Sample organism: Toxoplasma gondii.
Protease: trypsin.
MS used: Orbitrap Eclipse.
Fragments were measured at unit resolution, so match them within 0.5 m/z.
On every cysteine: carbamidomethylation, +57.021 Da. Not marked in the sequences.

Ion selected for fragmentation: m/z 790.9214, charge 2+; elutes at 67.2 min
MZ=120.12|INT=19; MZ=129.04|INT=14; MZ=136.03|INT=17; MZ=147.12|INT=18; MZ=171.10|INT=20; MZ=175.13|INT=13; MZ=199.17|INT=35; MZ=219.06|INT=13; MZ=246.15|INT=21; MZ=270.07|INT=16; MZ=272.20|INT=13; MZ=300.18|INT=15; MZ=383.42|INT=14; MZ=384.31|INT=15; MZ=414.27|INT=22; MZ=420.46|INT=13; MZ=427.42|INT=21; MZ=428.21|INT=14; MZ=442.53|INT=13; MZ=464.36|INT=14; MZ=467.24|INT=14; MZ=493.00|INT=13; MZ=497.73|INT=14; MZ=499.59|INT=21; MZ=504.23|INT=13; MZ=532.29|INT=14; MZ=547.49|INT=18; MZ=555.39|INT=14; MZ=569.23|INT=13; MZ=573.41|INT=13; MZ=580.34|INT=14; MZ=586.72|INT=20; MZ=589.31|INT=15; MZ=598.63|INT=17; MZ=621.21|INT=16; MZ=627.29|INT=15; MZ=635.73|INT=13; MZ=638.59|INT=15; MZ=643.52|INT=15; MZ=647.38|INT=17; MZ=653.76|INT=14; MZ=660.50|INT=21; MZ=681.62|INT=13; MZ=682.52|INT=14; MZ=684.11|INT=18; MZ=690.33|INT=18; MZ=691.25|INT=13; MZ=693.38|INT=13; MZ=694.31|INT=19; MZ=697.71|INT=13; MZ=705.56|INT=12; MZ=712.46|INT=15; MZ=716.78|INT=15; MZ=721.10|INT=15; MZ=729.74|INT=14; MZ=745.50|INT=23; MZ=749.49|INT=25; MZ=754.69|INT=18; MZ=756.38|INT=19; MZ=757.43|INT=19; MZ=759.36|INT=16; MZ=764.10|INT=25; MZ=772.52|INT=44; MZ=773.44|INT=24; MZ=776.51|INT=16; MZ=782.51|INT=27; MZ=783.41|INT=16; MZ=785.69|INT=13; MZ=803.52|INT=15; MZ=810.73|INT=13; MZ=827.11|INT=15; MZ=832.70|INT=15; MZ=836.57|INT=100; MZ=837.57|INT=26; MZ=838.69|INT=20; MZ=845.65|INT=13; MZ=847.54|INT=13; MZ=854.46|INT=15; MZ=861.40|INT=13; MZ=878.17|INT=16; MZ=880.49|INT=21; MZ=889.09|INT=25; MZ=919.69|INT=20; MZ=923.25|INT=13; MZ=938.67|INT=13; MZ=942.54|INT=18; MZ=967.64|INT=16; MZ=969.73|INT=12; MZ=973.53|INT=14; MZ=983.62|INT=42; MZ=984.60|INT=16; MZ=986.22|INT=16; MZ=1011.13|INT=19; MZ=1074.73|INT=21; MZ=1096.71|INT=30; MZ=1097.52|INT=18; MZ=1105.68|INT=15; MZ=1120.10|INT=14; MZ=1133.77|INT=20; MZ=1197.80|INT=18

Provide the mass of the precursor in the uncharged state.
It comes to 1579.828 Da, via (m/z − 1.00728) × 2.

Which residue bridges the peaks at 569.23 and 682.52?
Measured gap 113.29 versus residue mass 113.08: a match to leucine or isoleucine (L/I).

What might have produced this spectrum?
VVGQTLFPGLM(+15.99)STSK, 99%

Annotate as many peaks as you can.
y8	836.57
y9	983.62
b2	199.17
y10	1096.71
y8 isotope	837.57
b7	745.50
Imm-F	120.12
y1	147.12
y11	1197.80
y10 isotope	1097.52
y9 isotope	984.60
b4	384.31
y6	682.52
y5	569.23

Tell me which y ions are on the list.
y1, y5, y6, y8, y9, y10 and y11.